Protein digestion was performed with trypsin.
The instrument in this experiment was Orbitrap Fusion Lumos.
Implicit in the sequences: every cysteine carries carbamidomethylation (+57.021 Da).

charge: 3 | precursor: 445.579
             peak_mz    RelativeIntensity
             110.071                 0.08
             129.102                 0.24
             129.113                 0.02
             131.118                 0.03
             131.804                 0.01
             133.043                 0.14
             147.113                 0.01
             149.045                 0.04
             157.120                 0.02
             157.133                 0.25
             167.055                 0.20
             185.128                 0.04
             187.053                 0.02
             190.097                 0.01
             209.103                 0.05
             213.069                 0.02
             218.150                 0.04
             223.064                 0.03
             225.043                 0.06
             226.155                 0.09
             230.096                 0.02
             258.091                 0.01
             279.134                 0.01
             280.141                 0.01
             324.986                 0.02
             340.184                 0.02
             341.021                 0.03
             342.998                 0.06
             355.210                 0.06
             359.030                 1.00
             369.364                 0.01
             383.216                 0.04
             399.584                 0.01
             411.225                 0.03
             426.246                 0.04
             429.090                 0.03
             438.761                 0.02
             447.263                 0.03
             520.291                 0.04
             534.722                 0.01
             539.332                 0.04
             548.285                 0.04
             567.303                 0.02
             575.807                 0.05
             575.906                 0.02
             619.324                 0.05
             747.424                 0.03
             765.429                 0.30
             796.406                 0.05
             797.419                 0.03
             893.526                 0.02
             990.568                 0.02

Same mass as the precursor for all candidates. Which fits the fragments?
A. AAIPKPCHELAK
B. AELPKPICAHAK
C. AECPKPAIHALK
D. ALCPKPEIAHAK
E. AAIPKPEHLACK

Which one? D, ALCPKPEIAHAK.

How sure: confident, 99%
Peak identities:
  110.071 immonium H
  129.102 y1-H2O
  133.043 immonium C(cam)
  147.113 y1
  157.133 a2
  185.128 b2
  218.150 y2
  280.141 internal AHA
  355.210 y3
  383.216 y7++
  411.225 internal PEIA
  426.246 y4
  447.263 y8++
  539.332 y5
  548.285 internal PEIAH
  567.303 y10-NH3++
  575.807 y10++
  619.324 internal PEIAHA
  747.424 y7-H2O
  765.429 y7
  796.406 b7
  893.526 y8
  990.568 y9